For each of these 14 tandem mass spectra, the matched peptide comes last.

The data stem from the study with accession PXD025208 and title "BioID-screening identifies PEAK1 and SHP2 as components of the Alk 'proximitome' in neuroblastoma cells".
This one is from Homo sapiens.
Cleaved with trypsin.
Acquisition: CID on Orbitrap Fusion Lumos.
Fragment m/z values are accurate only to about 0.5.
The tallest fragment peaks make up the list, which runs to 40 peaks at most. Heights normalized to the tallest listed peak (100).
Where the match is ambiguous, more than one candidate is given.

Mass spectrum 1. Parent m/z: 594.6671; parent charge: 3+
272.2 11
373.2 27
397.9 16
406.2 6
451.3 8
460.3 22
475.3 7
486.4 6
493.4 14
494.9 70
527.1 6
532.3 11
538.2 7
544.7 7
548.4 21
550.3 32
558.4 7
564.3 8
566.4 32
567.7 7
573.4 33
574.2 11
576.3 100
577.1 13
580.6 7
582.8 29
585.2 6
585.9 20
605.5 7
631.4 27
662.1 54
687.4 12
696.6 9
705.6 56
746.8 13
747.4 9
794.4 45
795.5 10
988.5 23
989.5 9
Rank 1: (+304.21)-LVNYPGFNISTPR, 0.99
Molecular formula: C76[13C]7H129N19[15N]2O22 | Theoretical neutral mass: 1780.9797 Da | Bond coverage: 7 of 12 | Order not shown by the fragments: L1-N3, P5-F7, P12-R13
What each peak is:
y10^2 576.3
y9^2 494.9
b10^2 705.6
b9^2 662.1
b4 794.4
y5 573.4
b3 631.4
y3 373.2
y9 988.5
y4 460.3
b7^2 548.4
b4^2 397.9
y6 687.4
y2 272.2
b4 13C 795.5
y9 13C 989.5
b10-18^2 696.6
b8^2 605.5

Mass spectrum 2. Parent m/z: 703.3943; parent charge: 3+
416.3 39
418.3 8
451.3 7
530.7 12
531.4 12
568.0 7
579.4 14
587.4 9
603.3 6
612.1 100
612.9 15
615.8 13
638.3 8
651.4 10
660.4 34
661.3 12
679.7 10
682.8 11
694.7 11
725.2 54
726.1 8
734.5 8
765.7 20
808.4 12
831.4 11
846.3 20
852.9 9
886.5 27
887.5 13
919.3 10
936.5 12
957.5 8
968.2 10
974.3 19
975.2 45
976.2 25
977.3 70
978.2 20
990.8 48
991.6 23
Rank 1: (+304.21)-LLEPEAPGLC(+45.99)RPPLPR, 0.90
Molecular formula: C88[13C]7H159N23[15N]2O24S2 | Theoretical neutral mass: 2107.1607 Da | Bond coverage: 8 of 15 | Order not shown by the fragments: P7-R11, P12-L14, P15-R16
What each peak is:
y11^2 612.1
y13^2 725.2
b3 660.4
b5 886.5
y15^2 846.3
b11^2 765.7
y5 579.4
b5 13C 887.5
b3 13C 661.3
b2 531.4
b14^2 919.3
b6 957.5
b1 418.3
y12^3 451.3

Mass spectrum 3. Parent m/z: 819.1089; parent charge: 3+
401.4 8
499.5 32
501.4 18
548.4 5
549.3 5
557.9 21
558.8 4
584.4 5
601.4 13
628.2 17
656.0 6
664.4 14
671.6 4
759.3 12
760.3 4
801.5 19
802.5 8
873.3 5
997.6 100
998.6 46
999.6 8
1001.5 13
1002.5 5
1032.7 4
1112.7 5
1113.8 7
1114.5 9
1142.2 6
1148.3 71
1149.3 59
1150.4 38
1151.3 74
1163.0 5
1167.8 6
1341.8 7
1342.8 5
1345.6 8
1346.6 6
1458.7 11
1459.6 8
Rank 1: (+304.21)-SC(+45.99)SMNQLSSGIPVPK(+304.21)PR, 0.99
Molecular formula: C92[13C]14H181N25[15N]4O30S3 | Theoretical neutral mass: 2454.3042 Da | Bond coverage: 10 of 16 | Order not shown by the fragments: C2-M4, P12-V13, P14-R17
What each peak is:
y6 997.6
y6 13C 998.6
y6^2 499.5
b7^2 557.9
y4 801.5
b6^2 501.4
b3 or y9^2 628.2
b10-18^2 664.4
b8^2 601.4
b6 1001.5
b4 759.3
b11 1458.7
b7 1114.5
y4 13C 802.5
b11 13C 1459.6
y4^2 401.4
b10 1345.6
y10 1341.8
b10 13C 1346.6
y8 1167.8
b6 13C 1002.5
y10 13C 1342.8
b5 873.3
y8^2 584.4
b4 13C 760.3
y16^2 1032.7
y10^2 671.6

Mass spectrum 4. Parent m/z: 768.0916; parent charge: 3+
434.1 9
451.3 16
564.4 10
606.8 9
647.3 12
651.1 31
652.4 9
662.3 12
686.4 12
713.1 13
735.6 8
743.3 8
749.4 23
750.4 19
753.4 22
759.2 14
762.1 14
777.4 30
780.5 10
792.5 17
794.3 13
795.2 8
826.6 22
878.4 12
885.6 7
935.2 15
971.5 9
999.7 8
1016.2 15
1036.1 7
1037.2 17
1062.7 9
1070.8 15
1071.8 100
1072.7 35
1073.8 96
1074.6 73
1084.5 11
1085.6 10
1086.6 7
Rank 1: (+304.21)-EVTDEIVK(+304.21)EFMTPR, 0.99
Molecular formula: C90[13C]14H170N20[15N]4O31S | Theoretical neutral mass: 2301.2536 Da | Bond coverage: 8 of 13 | Order not shown by the fragments: T3-D4, I6-V7, F10-T12, P13-R14
What each peak is:
y5 651.1
y10^2 777.4
b4 749.4
b12^2 1016.2
y13^2 935.2
y9^2 713.1
b5 878.4
y6 780.5
b1 434.1
y7^2 606.8
y12^2 885.6

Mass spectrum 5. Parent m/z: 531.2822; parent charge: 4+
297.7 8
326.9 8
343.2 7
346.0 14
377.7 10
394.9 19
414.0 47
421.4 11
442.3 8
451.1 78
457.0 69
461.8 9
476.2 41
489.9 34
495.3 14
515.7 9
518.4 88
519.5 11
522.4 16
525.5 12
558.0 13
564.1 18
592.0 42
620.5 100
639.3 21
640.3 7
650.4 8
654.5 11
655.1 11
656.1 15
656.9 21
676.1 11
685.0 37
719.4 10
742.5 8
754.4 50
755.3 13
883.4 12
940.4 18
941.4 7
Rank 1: (+304.21)-GNYDEGFGHRPHK(+304.21), 0.99
Molecular formula: C82[13C]14H142N24[15N]4O26 | Theoretical neutral mass: 2121.1001 Da | Bond coverage: 10 of 12 | Order not shown by the fragments: G1-N2, P11-H12
What each peak is:
y8^2 620.5
y6^2 518.4
y9^3 457.0
b4 754.4
y8^3 414.0
y7^2 592.0
b2 476.2
y9^2 685.0
y5^2 489.9
b3 639.3
y7^3 394.9
b6 940.4
y6^3 346.0
y10^3 495.3
b4 13C 755.3
b12^3 558.0
b5 883.4
y4^2 421.4
b4^2 377.7
b10^2 719.4
b6-18^2 461.8
y10^2 742.5
b5^2 442.3
y3^2 343.2
b3 13C 640.3
b6 13C 941.4

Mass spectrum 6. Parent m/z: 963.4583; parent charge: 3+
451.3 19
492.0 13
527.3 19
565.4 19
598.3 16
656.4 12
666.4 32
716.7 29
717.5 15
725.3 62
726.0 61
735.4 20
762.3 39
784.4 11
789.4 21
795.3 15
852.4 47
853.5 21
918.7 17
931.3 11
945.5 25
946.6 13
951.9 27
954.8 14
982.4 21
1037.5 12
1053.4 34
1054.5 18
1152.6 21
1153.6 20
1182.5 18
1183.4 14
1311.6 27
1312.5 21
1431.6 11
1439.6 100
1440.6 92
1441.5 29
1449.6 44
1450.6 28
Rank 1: (+304.21)-EQSIC(+45.99)AAEEQPAEDGQGETNK(+304.21), 0.99
Molecular formula: C105[13C]14H192N28[15N]4O46S2 | Theoretical neutral mass: 2887.3461 Da | Bond coverage: 14 of 20 | Order not shown by the fragments: E1-I4, C5-A6, P11-E13
What each peak is:
b10 1439.6
b10 13C 1440.6
y11^2 725.3
y5 852.4
y11 1449.6
b4 762.3
b7 1053.4
y3 666.4
y11 13C 1450.6
b9 1311.6
y5 13C 853.5
b9 13C 1312.5
y12^2 789.4
b6 982.4
y8 1152.6
y1 451.3
y2 565.4
b7^2 527.3
b8 1182.5
b7 13C 1054.5
y14^2 918.7
y4 795.3
b15^2 954.8
b8 13C 1183.4
y7 1037.5
b9^2 656.4

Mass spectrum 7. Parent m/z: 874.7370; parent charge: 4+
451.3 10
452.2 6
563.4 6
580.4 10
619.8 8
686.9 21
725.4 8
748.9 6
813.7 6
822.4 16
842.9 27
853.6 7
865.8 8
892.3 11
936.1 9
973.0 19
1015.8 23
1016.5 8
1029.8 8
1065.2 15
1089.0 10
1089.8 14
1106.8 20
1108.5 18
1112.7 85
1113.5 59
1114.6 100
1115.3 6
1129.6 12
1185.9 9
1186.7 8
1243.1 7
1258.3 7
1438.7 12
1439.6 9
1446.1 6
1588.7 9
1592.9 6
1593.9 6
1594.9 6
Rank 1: (+304.21)-FAALDNEEEDK(+304.21)EEEIIK(+304.21)EK(+304.21), 0.99
Molecular formula: C130[13C]28H255N27[15N]8O51 | Theoretical neutral mass: 3494.9138 Da | Bond coverage: 11 of 18 | Order not shown by the fragments: F1-D5, N6-E9
What each peak is:
y18^3 or b18^3 1015.8
y9^3 686.9
b17^3 973.0
b5 822.4
b13^2 1065.2
b14^2 1129.6
b10 1438.7
y14^3 892.3
y1 451.3
y2 580.4
b15^2 1185.9
b10 13C 1439.6
b11^2 936.1
y9^2 1029.8
y5^2 619.8
y10^3 725.4
b16^2 1243.1
y7^2 748.9
y8^2 813.7

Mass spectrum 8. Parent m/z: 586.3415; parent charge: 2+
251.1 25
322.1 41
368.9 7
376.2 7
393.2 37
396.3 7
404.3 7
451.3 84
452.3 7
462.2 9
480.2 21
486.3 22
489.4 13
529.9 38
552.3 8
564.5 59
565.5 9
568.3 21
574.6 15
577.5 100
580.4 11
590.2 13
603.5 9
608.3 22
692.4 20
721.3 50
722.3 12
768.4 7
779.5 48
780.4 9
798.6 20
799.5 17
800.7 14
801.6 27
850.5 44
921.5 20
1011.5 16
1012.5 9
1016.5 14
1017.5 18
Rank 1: (+42.01)-AHAASQLK(+304.21), 0.99
Molecular formula: C45[13C]7H87N13[15N]2O15 | Theoretical neutral mass: 1170.6682 Da | Bond coverage: 7 of 7 | Order not shown by the fragments: none
What each peak is:
precursor-18^2 577.5
y1 451.3
y2 564.5
b7 721.3
y4 779.5
y5 850.5
b3 322.1
y7^2 529.9
b4 393.2
b2 251.1
b6 608.3
b5 480.2
y6 921.5
y3 692.4
b6-18 590.2
b7 13C 722.3
y4 13C 780.4
b5-18 462.2
y2 13C 565.5
y1 13C 452.3
b4-17 376.2

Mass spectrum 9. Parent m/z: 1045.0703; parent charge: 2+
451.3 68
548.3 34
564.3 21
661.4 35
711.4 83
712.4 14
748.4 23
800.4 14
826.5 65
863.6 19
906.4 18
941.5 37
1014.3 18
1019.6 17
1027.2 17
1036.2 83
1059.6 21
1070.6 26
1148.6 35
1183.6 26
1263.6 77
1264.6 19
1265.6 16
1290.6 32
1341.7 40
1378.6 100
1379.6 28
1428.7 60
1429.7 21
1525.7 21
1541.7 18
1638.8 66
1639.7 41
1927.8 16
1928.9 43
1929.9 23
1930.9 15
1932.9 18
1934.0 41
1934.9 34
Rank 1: (+304.21)-NEISGTLEDDFLK(+304.21), 0.99
Molecular formula: C80[13C]14H151N17[15N]4O31 | Theoretical neutral mass: 2088.1236 Da | Bond coverage: 10 of 12 | Order not shown by the fragments: N1-E2, G5-T6
What each peak is:
b10 1378.6
precursor-18^2 1036.2
y3 711.4
b9 1263.6
y1 451.3
b12 1638.8
y4 826.5
y10 1428.7
b12 13C 1639.7
y9 1341.7
y5 941.5
b8 1148.6
b3 661.4
b2 548.3
b10 13C 1379.6
y7 1183.6
y6 1070.6
b4 748.4
b11 1525.7
y2 564.3
y10 13C 1429.7
b9 13C 1264.6
y11 1541.7
b6 906.4
b7 1019.6
y3 13C 712.4

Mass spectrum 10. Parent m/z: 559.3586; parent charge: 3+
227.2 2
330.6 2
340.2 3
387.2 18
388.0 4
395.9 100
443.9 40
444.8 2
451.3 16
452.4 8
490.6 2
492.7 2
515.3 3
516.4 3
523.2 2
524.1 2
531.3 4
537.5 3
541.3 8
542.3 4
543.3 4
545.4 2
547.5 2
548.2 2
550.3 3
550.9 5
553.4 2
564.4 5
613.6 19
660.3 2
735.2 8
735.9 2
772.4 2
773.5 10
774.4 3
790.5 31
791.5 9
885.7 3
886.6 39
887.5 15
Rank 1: (+304.21)-NQLLIPELK(+304.21), 0.99
Molecular formula: C65[13C]14H136N14[15N]4O20 | Theoretical neutral mass: 1675.0529 Da | Bond coverage: 4 of 8 | Order not shown by the fragments: N1-L4, P6-E7
What each peak is:
y4^2 395.9
b5^2 443.9
b5 886.6
y4 790.5
b8^2 613.6
y1 451.3
b5 13C 887.5
b4 773.5
y4 13C 791.5
y2 564.4
b4 13C 774.4

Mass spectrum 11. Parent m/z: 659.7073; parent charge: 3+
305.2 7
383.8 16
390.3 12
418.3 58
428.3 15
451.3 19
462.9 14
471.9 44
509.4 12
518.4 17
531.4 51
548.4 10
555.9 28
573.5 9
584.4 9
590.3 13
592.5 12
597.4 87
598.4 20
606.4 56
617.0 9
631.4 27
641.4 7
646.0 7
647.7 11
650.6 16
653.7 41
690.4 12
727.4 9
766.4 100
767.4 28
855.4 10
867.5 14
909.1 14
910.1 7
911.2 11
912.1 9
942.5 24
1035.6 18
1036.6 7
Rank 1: (+304.21)-LGDHQSPATPAFK(+304.21), 0.99
Molecular formula: C77[13C]14H143N19[15N]4O25 | Theoretical neutral mass: 1976.0977 Da | Bond coverage: 9 of 12 | Order not shown by the fragments: G2-D3, P7-A8, P10-A11
What each peak is:
y4 766.4
b9-18^2 597.4
b1 418.3
b9^2 606.4
b6^2 471.9
precursor-18^3 653.7
y4 13C 767.4
b8^2 555.9
b6 942.5
y2 598.4
y1 451.3
y7 1035.6
y7^2 518.4
y4^2 383.8
b5^2 428.3
y5 867.5
b6-18^2 462.9
b3 590.3
y7-18^2 509.4
b11^2 690.4
a1 390.3
b5 855.4
b4 727.4
y9-18^2 617.0
b10-18^2 646.0
y7 13C 1036.6

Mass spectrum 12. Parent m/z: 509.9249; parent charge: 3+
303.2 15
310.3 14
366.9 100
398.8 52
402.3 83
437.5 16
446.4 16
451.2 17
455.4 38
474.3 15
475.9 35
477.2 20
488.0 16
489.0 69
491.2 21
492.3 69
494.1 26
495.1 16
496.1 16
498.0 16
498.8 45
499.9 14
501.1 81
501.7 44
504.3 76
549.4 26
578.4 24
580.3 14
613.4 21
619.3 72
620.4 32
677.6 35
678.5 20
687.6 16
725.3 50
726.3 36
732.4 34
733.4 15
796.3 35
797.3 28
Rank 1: (+304.21)-DAQIAM(+15.99)M(+15.99)QQR, 0.99
Molecular formula: C55[13C]7H107N17[15N]2O21S2 | Theoretical neutral mass: 1526.7506 Da | Bond coverage: 8 of 9 | Order not shown by the fragments: D1-A2
What each peak is:
b5^2 402.3
precursor-18^3 504.3
b3 619.3
y6^2 398.8
y5 725.3
y7^2 455.4
b6^2 475.9
b9^2 677.6
y6 796.3
b4 732.4
b3 13C 620.4
b7^2 549.4
y4 578.4
b8^2 613.4
b2 491.2
b4 13C 733.4
y2 303.2

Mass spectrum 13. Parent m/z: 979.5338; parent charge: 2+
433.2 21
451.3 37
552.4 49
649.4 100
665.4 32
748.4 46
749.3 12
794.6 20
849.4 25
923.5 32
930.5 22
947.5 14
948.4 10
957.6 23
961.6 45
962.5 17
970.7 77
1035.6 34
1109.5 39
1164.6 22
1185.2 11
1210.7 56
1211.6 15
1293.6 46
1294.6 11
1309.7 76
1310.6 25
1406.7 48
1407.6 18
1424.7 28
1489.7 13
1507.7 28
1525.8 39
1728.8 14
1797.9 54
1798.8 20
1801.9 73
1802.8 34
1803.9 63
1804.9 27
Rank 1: (+304.21)-QTDVTGEEELTK(+304.21), 0.99
Molecular formula: C71[13C]14H142N16[15N]4O31 | Theoretical neutral mass: 1957.0501 Da | Bond coverage: 10 of 11 | Order not shown by the fragments: G6-E7
What each peak is:
b3 649.4
precursor-18^2 970.7
y9 1309.7
y8 1210.7
y2 552.4
b10 1406.7
b4 748.4
b9 1293.6
y11 1525.8
y7 1109.5
y1 451.3
b7 1035.6
y3 665.4
y5 923.5
y10 1424.7
b11 1507.7
b5 849.4
y9 13C 1310.6
b8 1164.6
b1 433.2
y4 794.6
b10 13C 1407.6
y8 13C 1211.6
b11-18 1489.7
b4 13C 749.3
b9 13C 1294.6

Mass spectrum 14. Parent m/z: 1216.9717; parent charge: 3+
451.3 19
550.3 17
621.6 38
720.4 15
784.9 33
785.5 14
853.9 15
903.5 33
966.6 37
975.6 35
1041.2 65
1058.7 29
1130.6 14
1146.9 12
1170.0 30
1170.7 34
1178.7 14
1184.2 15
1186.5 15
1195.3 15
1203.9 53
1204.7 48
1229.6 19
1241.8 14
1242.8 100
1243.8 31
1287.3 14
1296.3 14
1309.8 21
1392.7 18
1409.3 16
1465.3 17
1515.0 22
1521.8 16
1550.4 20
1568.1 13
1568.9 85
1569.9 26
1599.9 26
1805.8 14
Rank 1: (+304.21)-GLGHGAFGEVYEGQVSGMPNDPSPLQVAVK(+304.21), 0.99
Molecular formula: C150[13C]14H256N38[15N]4O49S | Theoretical neutral mass: 3647.8903 Da | Bond coverage: 15 of 29 | Order not shown by the fragments: G1-E9, G13-Q14, S16-G17, P19-N20, P22-S23, P24-Q26
What each peak is:
y9 1242.8
y12 1568.9
b18^2 1041.2
b21^2 1203.9
y3 or y9^2 621.6
b17-18^2 966.6
b17^2 975.6
y12^2 784.9
b15^2 903.5
y9 13C 1243.8
y7 1058.7
y12 13C 1569.9
b29^2 1599.9
b27^2 1515.0
b28^2 or y27-18^2 1550.4
b10 1229.6
y1 451.3
b11 1392.7
b26^2 1465.3
y2 550.3
b12 1521.8
y4 720.4
b21-18^2 1195.3
b14^2 853.9
b15 1805.8
b9 1130.6
b23^2 1296.3
b23-18^2 1287.3
b20^2 1146.9